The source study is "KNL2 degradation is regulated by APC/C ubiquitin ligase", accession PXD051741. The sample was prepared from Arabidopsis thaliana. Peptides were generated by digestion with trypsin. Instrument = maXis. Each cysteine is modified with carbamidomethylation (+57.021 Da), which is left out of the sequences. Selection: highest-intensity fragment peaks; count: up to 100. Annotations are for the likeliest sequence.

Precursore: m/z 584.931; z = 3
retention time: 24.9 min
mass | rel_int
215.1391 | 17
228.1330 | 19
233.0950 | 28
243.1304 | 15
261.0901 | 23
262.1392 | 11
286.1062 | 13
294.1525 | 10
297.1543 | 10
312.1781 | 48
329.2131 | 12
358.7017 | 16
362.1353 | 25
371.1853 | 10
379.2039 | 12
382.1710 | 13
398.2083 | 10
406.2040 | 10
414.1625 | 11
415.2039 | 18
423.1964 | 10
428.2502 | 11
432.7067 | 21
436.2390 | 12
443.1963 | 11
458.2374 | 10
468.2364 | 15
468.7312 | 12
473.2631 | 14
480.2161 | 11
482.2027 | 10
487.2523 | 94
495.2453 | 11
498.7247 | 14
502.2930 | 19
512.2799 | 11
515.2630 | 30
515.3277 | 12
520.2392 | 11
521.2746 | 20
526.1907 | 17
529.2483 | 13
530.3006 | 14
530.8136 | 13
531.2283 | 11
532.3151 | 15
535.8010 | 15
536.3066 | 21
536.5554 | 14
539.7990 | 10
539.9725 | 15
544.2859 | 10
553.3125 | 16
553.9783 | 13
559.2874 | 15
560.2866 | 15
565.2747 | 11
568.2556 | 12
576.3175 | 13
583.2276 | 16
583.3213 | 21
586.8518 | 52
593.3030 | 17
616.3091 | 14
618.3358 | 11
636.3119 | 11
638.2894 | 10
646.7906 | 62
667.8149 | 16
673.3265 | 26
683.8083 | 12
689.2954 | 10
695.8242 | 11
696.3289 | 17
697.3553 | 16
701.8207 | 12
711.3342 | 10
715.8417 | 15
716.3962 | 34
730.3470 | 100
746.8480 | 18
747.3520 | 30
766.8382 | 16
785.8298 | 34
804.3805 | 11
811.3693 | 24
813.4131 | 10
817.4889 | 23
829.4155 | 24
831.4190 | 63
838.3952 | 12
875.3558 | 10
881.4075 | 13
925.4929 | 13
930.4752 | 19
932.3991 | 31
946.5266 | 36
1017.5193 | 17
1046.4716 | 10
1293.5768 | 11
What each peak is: 233.0950 -> a2; 261.0901 -> b2; 262.1392 -> y2; 358.7017 -> y6(2+); 362.1353 -> b3; 443.1963 -> b4-18; 487.2523 -> y4; 646.7906 -> y11(2+); 696.3289 -> y12(2+); 716.3962 -> y6; 746.8480 -> y13(2+); 747.3520 -> y13(2+) M+1; 811.3693 -> y14(2+); 813.4131 -> y7-18; 831.4190 -> y7; 930.4752 -> y8; 1017.5193 -> y9
Leading candidate: METVCDSVDTKPQDK (confidence 99%)
Mods: only the fixed ones | Explained intensity: 27% | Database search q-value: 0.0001 | Order taken from the database: C5-D6, T10-K11, P12-Q13, D14-K15